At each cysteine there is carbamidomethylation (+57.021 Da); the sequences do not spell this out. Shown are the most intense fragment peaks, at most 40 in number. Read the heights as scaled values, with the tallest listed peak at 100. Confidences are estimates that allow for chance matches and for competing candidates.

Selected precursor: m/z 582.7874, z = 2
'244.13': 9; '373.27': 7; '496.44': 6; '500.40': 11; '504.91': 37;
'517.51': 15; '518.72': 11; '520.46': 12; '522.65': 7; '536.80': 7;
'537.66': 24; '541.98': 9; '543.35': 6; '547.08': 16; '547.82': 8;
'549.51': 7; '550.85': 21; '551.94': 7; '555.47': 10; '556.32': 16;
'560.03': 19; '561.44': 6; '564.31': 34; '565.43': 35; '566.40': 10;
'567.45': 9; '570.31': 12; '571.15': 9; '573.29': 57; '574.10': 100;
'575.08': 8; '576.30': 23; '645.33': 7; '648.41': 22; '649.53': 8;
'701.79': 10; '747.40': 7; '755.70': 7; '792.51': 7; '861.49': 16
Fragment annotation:
mz,ion
244.13,y2
373.27,y3
500.40,b5-NH3
504.91,y8²⁺
517.51,b5
520.46,y4
574.10,precursor-H2O²⁺
645.33,b6
648.41,y5
649.53,y5 isotope
747.40,y6
792.51,b7
861.49,y7
What it could be:
- GVFNVQM(+15.99)EPK (prob. 90%)
- RFSCPLCPK (prob. 5%)
Formula: C51H81N13O16S; Precursor error: -3.6 ppm; Intensity explained: 39%

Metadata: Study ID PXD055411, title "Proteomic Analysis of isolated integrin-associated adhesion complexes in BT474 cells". Sample source (organism): Homo sapiens. Conditions of this sample: strain: BT474; material: isolated integrin-associated adhesion complexes. What were the spectra measured on? LTQ FT. Expect fragment mass errors of up to 0.5 m/z.